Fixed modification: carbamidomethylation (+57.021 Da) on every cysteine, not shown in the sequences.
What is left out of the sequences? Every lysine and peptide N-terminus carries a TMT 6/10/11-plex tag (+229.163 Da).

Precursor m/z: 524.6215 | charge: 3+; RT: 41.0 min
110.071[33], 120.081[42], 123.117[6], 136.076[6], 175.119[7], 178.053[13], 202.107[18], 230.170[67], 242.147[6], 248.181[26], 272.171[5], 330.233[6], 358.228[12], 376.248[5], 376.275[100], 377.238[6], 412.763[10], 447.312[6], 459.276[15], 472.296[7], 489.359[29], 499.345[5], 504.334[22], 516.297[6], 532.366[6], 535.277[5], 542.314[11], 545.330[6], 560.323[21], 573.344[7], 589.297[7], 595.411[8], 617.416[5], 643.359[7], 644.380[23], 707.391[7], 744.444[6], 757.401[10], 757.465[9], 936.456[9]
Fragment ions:
- y1, 376.275
- y2, 489.359
- b1, 358.228
- b2, 459.276
- b3, 560.323
- b4, 707.391
- b6, 936.456
- b3-18, 542.314
- a1, 330.233
- imm F, 120.081
- intact tag, 230.170
Candidate sequences:
* QTTFNDM[Oxidation]IK [confident]
PTMs: oxidation on M7; Molecular formula: C63[13C]8H116N14[15N]2O21S; Intensity explained: 52%; Cleavages seen: 7 of 8; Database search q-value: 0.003; Residues the ladder does not order: N5-D6

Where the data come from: Digestion of the proteins employed trypsin.